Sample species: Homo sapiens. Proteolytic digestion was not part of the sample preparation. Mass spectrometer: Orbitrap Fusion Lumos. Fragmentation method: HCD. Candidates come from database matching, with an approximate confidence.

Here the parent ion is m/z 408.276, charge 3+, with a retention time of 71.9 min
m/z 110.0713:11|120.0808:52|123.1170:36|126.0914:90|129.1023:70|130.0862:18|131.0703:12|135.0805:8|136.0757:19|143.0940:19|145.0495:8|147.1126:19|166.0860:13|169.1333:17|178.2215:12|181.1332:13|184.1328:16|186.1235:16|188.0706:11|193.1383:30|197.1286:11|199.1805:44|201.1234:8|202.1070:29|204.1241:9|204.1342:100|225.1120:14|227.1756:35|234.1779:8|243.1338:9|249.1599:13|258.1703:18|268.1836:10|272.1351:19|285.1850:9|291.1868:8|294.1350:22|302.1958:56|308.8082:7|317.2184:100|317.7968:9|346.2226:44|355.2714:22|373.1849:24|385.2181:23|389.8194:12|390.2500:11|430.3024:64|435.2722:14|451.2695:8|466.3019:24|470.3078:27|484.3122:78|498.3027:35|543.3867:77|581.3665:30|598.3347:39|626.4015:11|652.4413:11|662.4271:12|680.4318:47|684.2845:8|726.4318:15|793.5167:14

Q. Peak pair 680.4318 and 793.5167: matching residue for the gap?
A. The gap comes to 113.0849. The residue that fits is leucine or isoleucine (L/I), residue mass 113.0841.

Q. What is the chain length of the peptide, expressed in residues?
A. 11 residues long.

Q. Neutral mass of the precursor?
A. With 1.00728 as the proton mass, (m/z − 1.00728) × 3 = 1221.806 Da.

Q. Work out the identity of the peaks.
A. 129.1023: y1-H2O | 130.0862: y1-NH3 | 147.1126: y1 | 169.1333: b3-H2O++ | 186.1235: y2-H2O | 204.1342: y2 | 291.1868: b5++ | 317.2184: y3 | 355.2714: b3 | 430.3024: y4 | 466.3019: b4-H2O | 484.3122: b4 | 543.3867: y5 | 581.3665: b5 | 652.4413: a6 | 662.4271: b6-H2O | 680.4318: b6 | 793.5167: b7

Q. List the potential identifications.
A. KLLEPVLLLGK
Estimated confidence: 0.99
Other candidates: nothing close

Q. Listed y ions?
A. y1, y2, y3, y4 and y5.

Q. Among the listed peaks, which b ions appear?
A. b3, b4, b5, b6 and b7.

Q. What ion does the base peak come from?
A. m/z 317.2184 is due to y3, that is, the last 3 residues (LGK), charge 1+.